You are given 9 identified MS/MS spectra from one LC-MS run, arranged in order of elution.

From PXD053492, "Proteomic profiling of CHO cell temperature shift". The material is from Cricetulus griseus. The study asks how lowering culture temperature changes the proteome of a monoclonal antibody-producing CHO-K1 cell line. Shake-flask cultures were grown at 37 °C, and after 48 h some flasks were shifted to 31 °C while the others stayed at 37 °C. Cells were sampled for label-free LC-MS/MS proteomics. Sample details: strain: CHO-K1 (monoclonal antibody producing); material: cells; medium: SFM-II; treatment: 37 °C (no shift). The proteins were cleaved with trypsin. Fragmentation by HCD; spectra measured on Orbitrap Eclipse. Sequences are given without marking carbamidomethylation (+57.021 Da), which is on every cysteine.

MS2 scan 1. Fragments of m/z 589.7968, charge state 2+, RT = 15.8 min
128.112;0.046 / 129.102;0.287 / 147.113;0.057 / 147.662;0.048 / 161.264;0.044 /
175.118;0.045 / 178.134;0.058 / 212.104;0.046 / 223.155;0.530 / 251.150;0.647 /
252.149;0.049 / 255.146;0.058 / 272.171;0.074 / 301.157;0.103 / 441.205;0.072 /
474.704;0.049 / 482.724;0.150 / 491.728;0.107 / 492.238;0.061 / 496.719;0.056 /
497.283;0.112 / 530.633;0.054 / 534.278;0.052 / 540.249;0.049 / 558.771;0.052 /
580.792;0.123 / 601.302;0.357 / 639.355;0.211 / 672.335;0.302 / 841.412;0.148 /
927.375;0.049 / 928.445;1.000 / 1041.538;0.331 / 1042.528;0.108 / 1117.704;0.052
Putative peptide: HLSSDAAPQPR [0.99]
Peak labels:
y1+	175.118
a2+	223.155
b2+	251.150
y2-NH3+	255.146
y2+	272.171
y4+	497.283
precursor-H2O++	580.792
y6+	639.355
y8+	841.412
y9+	928.445
y10+	1041.538

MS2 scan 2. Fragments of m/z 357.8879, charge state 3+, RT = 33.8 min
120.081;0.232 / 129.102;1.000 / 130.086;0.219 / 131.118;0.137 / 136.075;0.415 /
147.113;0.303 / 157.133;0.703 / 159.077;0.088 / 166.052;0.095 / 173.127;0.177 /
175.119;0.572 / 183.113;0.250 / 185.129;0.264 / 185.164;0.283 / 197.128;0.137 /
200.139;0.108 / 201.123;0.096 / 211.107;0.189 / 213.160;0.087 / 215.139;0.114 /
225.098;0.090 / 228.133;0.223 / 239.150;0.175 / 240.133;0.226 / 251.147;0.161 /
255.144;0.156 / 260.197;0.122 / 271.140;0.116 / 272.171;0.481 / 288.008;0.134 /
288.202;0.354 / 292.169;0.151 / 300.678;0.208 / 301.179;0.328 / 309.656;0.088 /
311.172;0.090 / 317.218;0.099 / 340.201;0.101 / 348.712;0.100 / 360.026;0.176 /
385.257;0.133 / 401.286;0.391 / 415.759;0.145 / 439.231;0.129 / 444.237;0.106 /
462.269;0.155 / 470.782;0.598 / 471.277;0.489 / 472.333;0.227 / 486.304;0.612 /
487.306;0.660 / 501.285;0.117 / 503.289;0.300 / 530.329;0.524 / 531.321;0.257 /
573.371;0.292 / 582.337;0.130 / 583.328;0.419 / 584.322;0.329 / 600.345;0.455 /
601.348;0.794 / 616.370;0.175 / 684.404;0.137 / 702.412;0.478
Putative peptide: IQKETALLR [0.99]
Peak labels:
y1+	175.119
y2+	288.202
y3+	401.286
y7++	415.759
y8-H2O++	470.782
y8-NH3++	471.277
y5+	573.371
y6-H2O+	684.404
y6+	702.412

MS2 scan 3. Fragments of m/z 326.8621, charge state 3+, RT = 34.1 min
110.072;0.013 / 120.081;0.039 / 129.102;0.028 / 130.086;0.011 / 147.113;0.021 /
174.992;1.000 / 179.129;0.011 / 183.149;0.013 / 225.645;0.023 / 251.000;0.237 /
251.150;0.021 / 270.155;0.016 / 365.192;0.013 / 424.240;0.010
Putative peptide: IHNIGSPLK [0.90]
Peak labels:
imm. H	110.072
y1-H2O+	129.102
y1-NH3+	130.086
y1+	147.113
y3++	179.129
b2+	251.150
b3+	365.192
y8-H2O++	424.240

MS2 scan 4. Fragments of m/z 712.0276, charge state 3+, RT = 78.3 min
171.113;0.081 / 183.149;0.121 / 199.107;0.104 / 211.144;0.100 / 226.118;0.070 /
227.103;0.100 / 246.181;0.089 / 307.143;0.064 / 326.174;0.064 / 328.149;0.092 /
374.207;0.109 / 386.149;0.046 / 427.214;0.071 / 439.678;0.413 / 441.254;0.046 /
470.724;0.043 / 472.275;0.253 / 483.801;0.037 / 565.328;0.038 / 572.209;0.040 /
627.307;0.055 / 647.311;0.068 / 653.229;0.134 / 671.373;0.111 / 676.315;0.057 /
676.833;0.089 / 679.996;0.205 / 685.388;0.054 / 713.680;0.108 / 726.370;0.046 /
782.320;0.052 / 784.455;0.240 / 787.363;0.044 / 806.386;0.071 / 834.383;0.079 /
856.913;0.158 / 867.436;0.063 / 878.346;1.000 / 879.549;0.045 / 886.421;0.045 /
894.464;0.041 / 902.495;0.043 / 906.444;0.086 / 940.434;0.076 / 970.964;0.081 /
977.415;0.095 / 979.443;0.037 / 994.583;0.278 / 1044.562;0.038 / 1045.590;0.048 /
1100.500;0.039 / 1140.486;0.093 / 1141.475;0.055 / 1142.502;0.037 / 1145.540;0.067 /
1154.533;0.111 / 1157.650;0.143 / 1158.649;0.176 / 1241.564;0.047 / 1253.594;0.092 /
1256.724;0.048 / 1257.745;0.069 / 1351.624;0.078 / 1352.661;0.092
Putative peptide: VKAGDTVIPLYVPQCGECK [0.90]
Peak labels:
b2-NH3+	211.144
int(PQ)	226.118
y2+	307.143
int(PLY)	374.207
int(PQC)	386.149
y7++	439.678
b9++	441.254
int(PQCGE)	572.209
y5+	653.229
b7+	671.373
b8+	784.455
y7+	878.346
y8+	977.415
b10+	994.583
y9+	1140.486
b11+	1157.650
b11+ isotope	1158.649
b12+	1256.724

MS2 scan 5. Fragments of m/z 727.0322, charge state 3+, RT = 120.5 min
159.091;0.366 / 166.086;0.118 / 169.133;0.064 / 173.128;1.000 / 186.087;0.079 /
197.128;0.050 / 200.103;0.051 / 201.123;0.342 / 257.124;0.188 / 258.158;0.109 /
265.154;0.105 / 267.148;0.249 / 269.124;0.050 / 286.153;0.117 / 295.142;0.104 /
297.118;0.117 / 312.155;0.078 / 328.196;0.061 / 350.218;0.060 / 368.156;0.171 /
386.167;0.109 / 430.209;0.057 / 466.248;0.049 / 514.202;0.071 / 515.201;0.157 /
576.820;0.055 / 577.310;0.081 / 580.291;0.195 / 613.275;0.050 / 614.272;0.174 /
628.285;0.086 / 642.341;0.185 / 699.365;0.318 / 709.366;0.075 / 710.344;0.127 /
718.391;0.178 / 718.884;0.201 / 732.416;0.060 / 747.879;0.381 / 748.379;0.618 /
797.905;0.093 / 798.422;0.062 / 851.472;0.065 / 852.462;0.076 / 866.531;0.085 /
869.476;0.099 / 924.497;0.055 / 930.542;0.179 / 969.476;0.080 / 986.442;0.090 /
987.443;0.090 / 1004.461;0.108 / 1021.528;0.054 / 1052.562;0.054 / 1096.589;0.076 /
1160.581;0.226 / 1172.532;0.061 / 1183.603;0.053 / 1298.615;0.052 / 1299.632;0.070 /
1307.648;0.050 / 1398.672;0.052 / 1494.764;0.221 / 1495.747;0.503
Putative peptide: SLEGGAAVPVDYHLLMMFTK [0.90]
Peak labels:
a2+	173.128
int(GGA)	186.087
int(GAA)	200.103
b2+	201.123
int(GGAA)	257.124
b3-H2O+	312.155
y11++	699.365
y12++	747.879
y12++ isotope	748.379
y9+	1183.603
y10+	1298.615
y12+	1494.764

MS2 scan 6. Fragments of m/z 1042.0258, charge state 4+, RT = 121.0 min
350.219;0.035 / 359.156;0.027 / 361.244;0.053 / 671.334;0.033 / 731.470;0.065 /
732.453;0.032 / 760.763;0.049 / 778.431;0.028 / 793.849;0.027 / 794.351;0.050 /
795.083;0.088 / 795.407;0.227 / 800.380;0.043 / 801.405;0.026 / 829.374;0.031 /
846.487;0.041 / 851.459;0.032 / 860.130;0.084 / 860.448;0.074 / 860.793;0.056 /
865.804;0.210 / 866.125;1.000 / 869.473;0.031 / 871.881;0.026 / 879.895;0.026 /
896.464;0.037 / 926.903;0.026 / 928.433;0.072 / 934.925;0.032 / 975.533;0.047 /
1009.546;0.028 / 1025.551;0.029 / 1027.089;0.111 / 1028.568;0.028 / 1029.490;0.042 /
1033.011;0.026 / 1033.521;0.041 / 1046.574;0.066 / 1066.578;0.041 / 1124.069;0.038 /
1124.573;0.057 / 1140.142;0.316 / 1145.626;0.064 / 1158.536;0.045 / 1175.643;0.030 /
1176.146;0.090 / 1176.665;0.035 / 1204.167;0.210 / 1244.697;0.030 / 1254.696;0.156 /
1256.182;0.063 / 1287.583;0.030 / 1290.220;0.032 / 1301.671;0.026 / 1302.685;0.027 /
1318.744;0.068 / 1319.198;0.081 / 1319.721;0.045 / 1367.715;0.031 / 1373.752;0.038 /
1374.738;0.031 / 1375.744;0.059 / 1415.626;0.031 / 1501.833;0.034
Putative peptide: GKVEEQEGATEQENGATGAPEPLEVIKEVVAEDGTVITIK [0.99]
Peak labels:
int(TEQ)	359.156
y3+	361.244
b6+	671.334
y7+	731.470
b15++	793.849
b15++ isotope	794.351
b7+	800.380
b16++	829.374
y8+	846.487
b17++	879.895
b9+	928.433
b19-H2O++	934.925
y9+	975.533
y19++	1027.089
y10-H2O+	1028.568
b10+	1029.490
y10+	1046.574
y21++	1140.142
y11+	1145.626
b11+	1158.536
y22++	1175.643
y23++	1204.167
y12+	1244.697
y24++	1254.696
y25++	1290.220
y26++	1318.744
y13+	1373.752
y27++	1375.744
b13+	1415.626
y14+	1501.833

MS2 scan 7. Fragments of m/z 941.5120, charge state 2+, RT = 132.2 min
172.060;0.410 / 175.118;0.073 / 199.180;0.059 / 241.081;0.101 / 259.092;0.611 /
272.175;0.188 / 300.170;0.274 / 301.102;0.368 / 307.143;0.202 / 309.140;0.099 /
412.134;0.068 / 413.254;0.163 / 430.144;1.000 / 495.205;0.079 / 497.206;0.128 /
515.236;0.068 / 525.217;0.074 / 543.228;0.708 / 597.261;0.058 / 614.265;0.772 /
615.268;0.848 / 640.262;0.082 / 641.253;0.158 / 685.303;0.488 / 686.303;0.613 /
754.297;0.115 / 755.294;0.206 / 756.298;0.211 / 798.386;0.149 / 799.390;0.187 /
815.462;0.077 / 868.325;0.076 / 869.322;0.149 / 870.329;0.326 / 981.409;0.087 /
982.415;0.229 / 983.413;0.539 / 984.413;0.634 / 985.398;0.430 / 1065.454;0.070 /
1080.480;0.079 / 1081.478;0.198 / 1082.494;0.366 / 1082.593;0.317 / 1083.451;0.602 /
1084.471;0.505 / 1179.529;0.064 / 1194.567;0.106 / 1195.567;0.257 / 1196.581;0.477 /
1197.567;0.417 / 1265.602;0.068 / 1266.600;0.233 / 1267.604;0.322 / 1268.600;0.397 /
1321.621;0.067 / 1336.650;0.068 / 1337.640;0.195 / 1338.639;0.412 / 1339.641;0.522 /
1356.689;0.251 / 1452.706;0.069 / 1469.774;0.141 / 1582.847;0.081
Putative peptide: WLLLCNPGLADIIVER [0.90]
Peak labels:
y1+	175.118
a2+	272.175
b2+	300.170
b3+	413.254
y7+	815.462
y12+	1356.689
y13+	1469.774
y14+	1582.847

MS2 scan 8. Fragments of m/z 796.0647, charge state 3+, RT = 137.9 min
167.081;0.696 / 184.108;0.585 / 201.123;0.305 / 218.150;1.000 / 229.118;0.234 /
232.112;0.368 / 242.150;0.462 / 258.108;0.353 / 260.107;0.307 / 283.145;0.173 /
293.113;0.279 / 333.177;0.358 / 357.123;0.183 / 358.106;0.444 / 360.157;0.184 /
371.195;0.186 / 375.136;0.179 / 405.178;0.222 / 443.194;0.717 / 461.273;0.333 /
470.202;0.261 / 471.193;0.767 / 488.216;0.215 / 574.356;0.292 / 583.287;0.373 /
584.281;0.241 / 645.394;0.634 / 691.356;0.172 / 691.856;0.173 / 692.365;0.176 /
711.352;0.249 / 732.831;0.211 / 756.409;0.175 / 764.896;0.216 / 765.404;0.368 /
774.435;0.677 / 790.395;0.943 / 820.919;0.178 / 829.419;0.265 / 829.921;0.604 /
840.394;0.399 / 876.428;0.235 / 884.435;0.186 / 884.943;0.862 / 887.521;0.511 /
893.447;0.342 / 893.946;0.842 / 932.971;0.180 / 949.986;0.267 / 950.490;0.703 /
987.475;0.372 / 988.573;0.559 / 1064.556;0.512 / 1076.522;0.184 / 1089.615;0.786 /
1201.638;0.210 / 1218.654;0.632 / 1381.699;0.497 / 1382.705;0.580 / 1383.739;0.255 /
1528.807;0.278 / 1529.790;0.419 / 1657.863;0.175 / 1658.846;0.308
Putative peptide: QMDLLQEFYETTLEALKDAK [0.99]
Peak labels:
y2-NH3+	201.123
y2+	218.150
int(DL)	229.118
a2+	232.112
int(LQ)	242.150
int(QE)	258.108
b2+	260.107
int(YE)	293.113
y3+	333.177
b3-H2O+	357.123
b3-NH3+	358.106
int(MDL)	360.157
int(LQE)	371.195
b3+	375.136
int(QEF)	405.178
y4+	461.273
b4-H2O+	470.202
b4-NH3+	471.193
b4+	488.216
y5+	574.356
b5-H2O+	583.287
b5-NH3+	584.281
y6+	645.394
y12++	691.356
y12++ isotope	691.856
b6-H2O+	711.352
y13++	764.896
y13++ isotope	765.404
y7+	774.435
precursor-NH3+++	790.395
y14++	829.419
b7-H2O+	840.394
y15-H2O++	884.435
y15-NH3++	884.943
y8+	887.521
y15++	893.447
y16++	949.986
y9+	988.573
b18-NH3++	1076.522
y10+	1089.615
y11-NH3+	1201.638
y11+	1218.654
y13+	1528.807

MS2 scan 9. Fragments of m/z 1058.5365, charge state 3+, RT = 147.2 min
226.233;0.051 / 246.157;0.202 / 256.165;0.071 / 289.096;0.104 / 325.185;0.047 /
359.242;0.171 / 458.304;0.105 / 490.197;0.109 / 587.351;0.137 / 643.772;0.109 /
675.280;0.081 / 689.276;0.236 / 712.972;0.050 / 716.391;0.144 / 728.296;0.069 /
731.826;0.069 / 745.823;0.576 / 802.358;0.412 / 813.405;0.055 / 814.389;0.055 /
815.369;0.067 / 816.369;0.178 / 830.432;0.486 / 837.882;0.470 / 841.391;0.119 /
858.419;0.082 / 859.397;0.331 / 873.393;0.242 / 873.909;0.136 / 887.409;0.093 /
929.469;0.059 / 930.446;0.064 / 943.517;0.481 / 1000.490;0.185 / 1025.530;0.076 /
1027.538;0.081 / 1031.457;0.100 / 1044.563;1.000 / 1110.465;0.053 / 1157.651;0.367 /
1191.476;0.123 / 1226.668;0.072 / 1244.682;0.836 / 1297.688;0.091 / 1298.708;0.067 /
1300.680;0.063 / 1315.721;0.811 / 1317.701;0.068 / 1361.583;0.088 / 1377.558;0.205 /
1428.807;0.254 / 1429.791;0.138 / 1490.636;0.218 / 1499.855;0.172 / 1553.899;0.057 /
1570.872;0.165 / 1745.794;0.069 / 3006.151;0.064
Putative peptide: TDICQGALGDCWLLAAIASLTLNEEVLAR [0.99]
Peak labels:
y2+	246.157
int(LAA)	256.165
int(CQ)	289.096
y3+	359.242
y4+	458.304
b4+	490.197
y5+	587.351
b6+	675.280
y6+	716.391
b7-H2O+	728.296
y7-NH3+	813.405
y7+	830.432
b8-H2O+	841.391
b8+	859.397
y8+	943.517
y9-NH3+	1027.538
b10+	1031.457
y9+	1044.563
y10+	1157.651
b11+	1191.476
y11-H2O+	1226.668
y11+	1244.682
y12-NH3+	1298.708
y12+	1315.721
b12+	1377.558
y13+	1428.807
b13+	1490.636
y14+	1499.855
y15+	1570.872
b16+	1745.794